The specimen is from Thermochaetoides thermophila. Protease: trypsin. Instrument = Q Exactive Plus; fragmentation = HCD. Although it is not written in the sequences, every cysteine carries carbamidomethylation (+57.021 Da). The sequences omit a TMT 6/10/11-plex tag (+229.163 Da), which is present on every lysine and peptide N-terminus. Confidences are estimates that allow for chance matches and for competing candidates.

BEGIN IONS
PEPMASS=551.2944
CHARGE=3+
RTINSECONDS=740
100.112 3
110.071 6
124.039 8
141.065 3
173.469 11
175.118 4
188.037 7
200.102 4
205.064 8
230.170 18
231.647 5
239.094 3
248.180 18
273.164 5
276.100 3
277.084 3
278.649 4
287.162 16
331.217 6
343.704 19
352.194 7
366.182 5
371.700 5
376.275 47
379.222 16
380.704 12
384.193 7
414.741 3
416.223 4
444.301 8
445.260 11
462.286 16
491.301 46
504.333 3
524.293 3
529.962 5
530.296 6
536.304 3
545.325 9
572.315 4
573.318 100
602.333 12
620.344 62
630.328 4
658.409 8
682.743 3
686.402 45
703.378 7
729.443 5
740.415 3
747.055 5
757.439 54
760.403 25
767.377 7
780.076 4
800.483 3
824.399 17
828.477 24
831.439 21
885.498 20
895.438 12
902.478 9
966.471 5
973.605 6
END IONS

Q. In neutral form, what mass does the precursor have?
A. 1650.861 Da [(m/z − 1.00728) × 3].

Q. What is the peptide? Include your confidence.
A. TNQLAAGM[Oxidation]EDK
Match probability: 0.99

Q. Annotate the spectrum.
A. 200.102 is int(AAG); 205.064 is int(GM[Oxidation]); 230.170 is intact tag; 276.100 is int(AGM[Oxidation]); 277.084 is int(M[Oxidation]E); 331.217 is b1; 352.194 is y4-CH4SO++; 376.275 is y1; 384.193 is y4++; 445.260 is b2; 491.301 is y2; 529.962 is prec-CH4SO+++; 530.296 is prec-CH4SO+++ iso1; 545.325 is a3; 573.318 is b3; 602.333 is y3-H2O; 620.344 is y3; 658.409 is a4; 686.402 is b4; 703.378 is y4-CH4SO; 729.443 is a5; 740.415 is b5-NH3; 757.439 is b5; 760.403 is y5-CH4SO; 767.377 is y4; 800.483 is a6; 824.399 is y5; 828.477 is b6; 831.439 is y6-CH4SO; 885.498 is b7; 895.438 is y6; 902.478 is y7-CH4SO; 966.471 is y7